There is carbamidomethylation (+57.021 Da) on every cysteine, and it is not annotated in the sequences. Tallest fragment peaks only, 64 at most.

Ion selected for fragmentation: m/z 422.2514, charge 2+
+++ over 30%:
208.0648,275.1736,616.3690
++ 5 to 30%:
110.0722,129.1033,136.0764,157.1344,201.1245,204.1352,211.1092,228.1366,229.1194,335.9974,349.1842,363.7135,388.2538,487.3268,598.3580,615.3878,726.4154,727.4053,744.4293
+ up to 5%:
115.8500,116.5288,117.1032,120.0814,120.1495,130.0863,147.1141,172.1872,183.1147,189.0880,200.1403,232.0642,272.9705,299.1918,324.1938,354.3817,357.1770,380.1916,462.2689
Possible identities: {"VQQ(deam)VLAGK": "fairly high"}
Chemical formula: C37H66N10O12
Calculated monoisotopic mass: 842.4862 Da
Intensity explained: 55%
Bond coverage: 7 of 7
From protein: 1-aminocyclopropane-1-carboxylate synthase-like protein 1 (ACCS, Q96QU6)
Protein positions: 474-481
Neutral mass: 842.488 Da
Peak annotations: 616.3690 is y6+; 275.1736 is y3+; 201.1245 is Q(deam)V-CO internal; 744.4293 is y7+; 388.2538 is y4+; 204.1352 is y2+; 727.4053 is y7-NH3+; 487.3268 is y5+; 129.1033 is y1-H2O+; 229.1194 is Q(deam)V internal; 228.1366 is b2+; 211.1092 is b2-NH3+; 357.1770 is b3+; 147.1141 is y1+; 200.1403 is a2+; 130.0863 is y1-NH3+

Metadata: Material from Homo sapiens was analysed. Proteins were cut into peptides with trypsin. MS/MS fragmentation: HCD.